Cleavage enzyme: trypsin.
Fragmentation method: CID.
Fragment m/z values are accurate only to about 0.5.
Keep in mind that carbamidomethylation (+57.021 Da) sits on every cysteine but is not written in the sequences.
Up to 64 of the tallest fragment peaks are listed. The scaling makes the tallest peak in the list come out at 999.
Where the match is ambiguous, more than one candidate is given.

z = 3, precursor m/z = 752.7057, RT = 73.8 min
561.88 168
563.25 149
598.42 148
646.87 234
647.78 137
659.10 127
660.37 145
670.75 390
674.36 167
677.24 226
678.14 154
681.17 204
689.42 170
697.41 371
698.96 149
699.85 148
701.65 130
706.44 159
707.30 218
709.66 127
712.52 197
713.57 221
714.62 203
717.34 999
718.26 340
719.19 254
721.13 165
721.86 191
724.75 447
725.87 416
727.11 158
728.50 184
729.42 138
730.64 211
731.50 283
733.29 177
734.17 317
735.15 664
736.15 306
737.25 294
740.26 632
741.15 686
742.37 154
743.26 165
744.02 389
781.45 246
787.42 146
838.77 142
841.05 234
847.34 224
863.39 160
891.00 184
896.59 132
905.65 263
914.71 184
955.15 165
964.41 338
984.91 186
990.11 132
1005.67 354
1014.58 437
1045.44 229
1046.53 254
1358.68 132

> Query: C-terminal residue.
It is arginine (R).

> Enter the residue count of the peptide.
It contains 20 residues.

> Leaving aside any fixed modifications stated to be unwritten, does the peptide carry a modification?
No, none to report.

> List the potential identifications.
DITVEQGLEHVATWNSGMLR, probability 99%

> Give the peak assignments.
{"563.25": "y5", "677.24": "y6 +N", "863.39": "y7 +W", "964.41": "y8 +T", "914.71": "y16 2+", "1014.58": "y18 2+ +TV", "743.26": "b7", "561.88": "b10 2+ +LEH", "646.87": "b12 2+ +VA", "697.41": "b13 2+ +T", "847.34": "b15 2+ +WN", "891.00": "b16 2+ +S", "984.91": "b18 2+ +GM"}

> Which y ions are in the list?
y5, y6, y7, y8, y16 and y18.

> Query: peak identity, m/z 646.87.
For m/z 646.87, the assignment is b12 2+: the first 12 residues (DITVEQGLEHVA), charge 2+.

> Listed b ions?
b7, b10, b12, b13, b15, b16 and b18.